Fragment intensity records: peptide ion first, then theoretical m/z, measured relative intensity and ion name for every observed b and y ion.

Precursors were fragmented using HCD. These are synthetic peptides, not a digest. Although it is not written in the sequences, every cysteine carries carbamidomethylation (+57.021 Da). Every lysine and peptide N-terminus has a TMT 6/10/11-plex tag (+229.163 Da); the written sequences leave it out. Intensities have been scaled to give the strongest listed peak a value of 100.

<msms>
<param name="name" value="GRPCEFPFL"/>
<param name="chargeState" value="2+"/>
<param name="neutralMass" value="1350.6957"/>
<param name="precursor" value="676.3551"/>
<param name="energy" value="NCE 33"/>
<mass>132.102 279.170 287.192 350.692 376.223 415.213 443.293 488.747 523.292 537.274 540.346 610.808 829.419 909.417 976.487 1220.608</mass>
<abundance>4.0 17.0 2.0 5.0 62.0 52.0 10.0 73.0 14.0 98.0 1.0 100.0 24.0 3.0 41.0 4.0</abundance>
<ion>"y1" "y2" "b1" "b4^2" "y3" "b5^2" "b2" "b6^2" "y4" "b7^2" "b3" "b8^2" "b5" "y7" "b6" "b8"</ion>
</msms>

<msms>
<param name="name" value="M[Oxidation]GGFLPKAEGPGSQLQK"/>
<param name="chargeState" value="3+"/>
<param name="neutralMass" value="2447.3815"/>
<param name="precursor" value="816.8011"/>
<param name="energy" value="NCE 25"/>
<mass>376.276 377.206 491.249 493.795 504.334 522.306 603.359 617.418 638.317 638.878 703.399 731.910 745.477 751.401 780.436 808.947 849.501 852.463 906.043 916.492 973.034 986.583 1008.088 1036.599 1043.605 1172.647 1243.684</mass>
<abundance>43.6 18.1 4.3 12.8 20.2 9.6 19.2 12.8 14.9 19.2 100.0 30.9 4.3 30.9 5.3 52.1 71.3 12.8 11.7 19.2 10.6 24.5 8.5 36.2 70.2 14.9 12.8</abundance>
<ion>"y1" "b1" "b3" "y7^2" "y2" "y8^2" "b7^2" "y3" "b4" "b8^2" "b9^2" "b10^2" "y4" "b5" "b11^2" "b12^2" "y12^2" "b13^2" "y13^2" "b14^2" "b15^2" "y7" "y15^2" "y16^2" "y8" "y9" "y10"</ion>
</msms>

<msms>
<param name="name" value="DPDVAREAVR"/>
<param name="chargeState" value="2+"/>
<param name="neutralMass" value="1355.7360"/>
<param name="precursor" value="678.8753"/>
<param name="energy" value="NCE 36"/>
<mass>175.119 345.197 400.741 458.254 474.267 506.780 557.277 591.819 656.345 727.382 800.474 1012.553 1182.632</mass>
<abundance>13.0 21.0 17.0 1.0 2.0 100.0 11.0 2.0 3.0 1.0 7.0 14.0 4.0</abundance>
<ion>"y1" "b1" "y7^2" "y8^2" "y4" "y9^2" "b3" "b9^2" "b4" "b5" "y7" "y9" "b9"</ion>
</msms>

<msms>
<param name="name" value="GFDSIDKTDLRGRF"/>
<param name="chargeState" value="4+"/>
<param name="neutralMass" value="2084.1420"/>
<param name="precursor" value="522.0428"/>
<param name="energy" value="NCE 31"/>
<mass>324.701 407.914 512.961 549.287 636.319 719.385 864.430</mass>
<abundance>100.0 8.0 8.0 6.0 2.0 39.0 3.0</abundance>
<ion>"y5^2" "y8^3" "y11^3" "b3" "b4" "b9^2" "b6"</ion>
</msms>

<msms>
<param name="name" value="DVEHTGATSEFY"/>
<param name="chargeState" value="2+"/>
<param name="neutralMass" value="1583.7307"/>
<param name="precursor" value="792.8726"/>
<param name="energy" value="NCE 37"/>
<mass>182.081 329.150 345.197 434.722 444.266 470.240 520.764 564.280 573.308 628.801 710.367 811.415 868.436 939.473 1040.521 1256.596</mass>
<abundance>8.0 8.0 18.0 54.0 17.0 39.0 8.0 6.0 100.0 6.0 39.0 11.0 12.0 9.0 1.0 1.0</abundance>
<ion>"y1" "y2" "b1" "b6^2" "b2" "b7^2" "b8^2" "b9^2" "b3" "b10^2" "b4" "b5" "b6" "b7" "b8" "b10"</ion>
</msms>

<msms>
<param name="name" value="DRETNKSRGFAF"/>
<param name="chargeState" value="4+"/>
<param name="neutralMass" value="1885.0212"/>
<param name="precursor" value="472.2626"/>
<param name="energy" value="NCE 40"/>
<mass>166.086 237.123 251.153 315.674 345.197 366.198 401.568 423.219 430.579 482.612 501.298 501.620 514.618 521.306 550.642 574.321 597.314 628.851 630.341 645.364 684.346 693.372 731.389</mass>
<abundance>100.0 19.3 25.0 9.1 28.4 3.4 11.4 10.2 13.6 2.3 2.3 3.4 17.0 13.6 4.5 3.4 6.8 11.4 1.1 3.4 8.0 6.8 2.3</abundance>
<ion>"y1" "y2" "b2^2" "b3^2" "b1" "b4^2" "b6^3" "b5^2" "b7^3" "b8^3" "b2" "b9^3" "y11^3" "y7^2" "b10^3" "b11^3" "y5" "y9^2" "b3" "b7^2" "y6" "y10^2" "b4"</ion>
</msms>

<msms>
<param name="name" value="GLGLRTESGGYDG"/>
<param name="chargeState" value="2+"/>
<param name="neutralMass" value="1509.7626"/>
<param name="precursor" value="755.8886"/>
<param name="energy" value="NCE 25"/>
<mass>191.066 287.192 400.276 478.790 522.306 550.817 555.205 570.381 579.327 660.859 718.373 1111.501</mass>
<abundance>1.0 1.0 3.0 8.0 2.0 2.0 1.0 1.0 2.0 9.0 100.0 1.0</abundance>
<ion>"y2" "b1" "b2" "b7^2" "b8^2" "b9^2" "y6" "b4" "b10^2" "b11^2" "b12^2" "y11"</ion>
</msms>

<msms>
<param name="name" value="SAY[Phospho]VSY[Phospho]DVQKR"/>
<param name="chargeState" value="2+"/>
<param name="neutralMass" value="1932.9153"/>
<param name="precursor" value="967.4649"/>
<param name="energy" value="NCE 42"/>
<mass>175.119 317.202 388.239 532.377 631.269 660.435 730.337 759.504 874.531 1175.426</mass>
<abundance>74.0 95.0 100.0 32.0 64.0 14.0 23.0 94.0 10.0 9.0</abundance>
<ion>"y1" "b1" "b2" "y2" "b3" "y3" "b4" "y4" "y5" "b7"</ion>
</msms>

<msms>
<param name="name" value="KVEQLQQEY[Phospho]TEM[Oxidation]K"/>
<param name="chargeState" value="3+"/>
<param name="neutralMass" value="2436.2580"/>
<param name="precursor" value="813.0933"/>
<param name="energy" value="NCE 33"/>
<mass>294.218 326.681 343.752 376.276 408.273 472.302 498.719 523.311 528.845 563.240 587.428 592.874 627.270 652.354 656.903 686.497 721.424 753.401 815.539 842.939 893.463 943.598 957.984 996.431 1031.502 1056.682 1125.474 1184.740 1312.799</mass>
<abundance>9.0 2.0 9.0 37.0 28.0 47.0 2.0 17.0 57.0 2.0 8.0 100.0 4.0 14.0 75.0 6.0 72.0 33.0 9.0 31.0 10.0 12.0 11.0 17.0 3.0 16.0 10.0 18.0 3.0</abundance>
<ion>"b1^2" "y3^2" "b2^2" "y1" "b3^2" "b4^2" "y5^2" "y2" "b5^2" "y6^2" "b1" "b6^2" "y7^2" "y3" "b7^2" "b2" "b8^2" "y4" "b3" "b9^2" "b10^2" "b4" "b11^2" "y5" "b12^2" "b5" "y6" "b6" "b7"</ion>
</msms>